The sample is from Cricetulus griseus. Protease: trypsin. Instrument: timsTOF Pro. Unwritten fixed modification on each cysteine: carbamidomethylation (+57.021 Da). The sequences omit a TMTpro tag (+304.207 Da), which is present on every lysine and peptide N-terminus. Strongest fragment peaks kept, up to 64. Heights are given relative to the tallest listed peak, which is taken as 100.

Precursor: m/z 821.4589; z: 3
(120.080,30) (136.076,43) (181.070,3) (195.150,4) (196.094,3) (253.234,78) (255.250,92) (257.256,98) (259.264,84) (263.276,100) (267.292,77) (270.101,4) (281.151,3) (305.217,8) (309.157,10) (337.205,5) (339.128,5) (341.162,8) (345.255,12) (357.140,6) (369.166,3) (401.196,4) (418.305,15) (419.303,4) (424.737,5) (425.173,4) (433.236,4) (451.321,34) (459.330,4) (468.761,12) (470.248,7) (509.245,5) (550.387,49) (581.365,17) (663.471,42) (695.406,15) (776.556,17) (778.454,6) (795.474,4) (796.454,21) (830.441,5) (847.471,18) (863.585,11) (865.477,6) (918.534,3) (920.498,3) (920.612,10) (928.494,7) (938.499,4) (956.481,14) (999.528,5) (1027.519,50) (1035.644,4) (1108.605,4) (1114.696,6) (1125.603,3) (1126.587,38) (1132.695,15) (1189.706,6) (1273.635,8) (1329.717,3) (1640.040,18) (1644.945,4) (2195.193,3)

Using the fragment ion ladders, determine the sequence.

The neutral mass is 2461.355 Da for the 3+ precursor at m/z 821.4589.

Reading from the C-terminal end, the y series starts at water plus a proton (19.018):
y1 451.321: +432.303 = K(+304.21)
y2 550.387: +99.066 = V
y3 663.471: +113.084 = L/I
y4 776.556: +113.085 = L/I
y5 863.585: +87.029 = S
y6 920.612: +57.027 = G
y7 1035.644: +115.032 = D
y8 1132.695: +97.051 = P
y9 1189.706: +57.011 = G
Delta mass, final y ion to intact peptide (MH+): 1272.66 = residues not identified by this step

Stepping through the b ions from the N-terminus, beginning from a proton (1.007):
b1 418.305: +417.298 = L/I with the terminal +304.21
b2 581.365: +163.060 = Y
b3 695.406: +114.041 = N
b4 796.454: +101.048 = T
b5 956.481: +160.027 = C(+57.02)
b6 1027.519: +71.038 = A
b7 1126.587: +99.068 = V

The complement of y 1189.706 lies 147.08 from b 1126.587: F

Peptide match LYNTCAVFGPDGSLLVK; calc. mass 2461.354 Da. Note that the steps do not separate L from I.

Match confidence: 99%
Peak labels:
mz,ion
120.080,immonium F
136.076,immonium Y
305.217,tag ion
357.140,internal PDGS
418.305,b_1
451.321,y_1
550.387,y_2
581.365,b_2
663.471,y_3
695.406,b_3
776.556,y_4
778.454,b_4-H2O
796.454,b_4
863.585,y_5
920.612,y_6
928.494,a_5
956.481,b_5
999.528,a_6
1027.519,b_6
1035.644,y_7
1114.696,y_8-H2O
1126.587,b_7
1132.695,y_8
1189.706,y_9
1273.635,b_8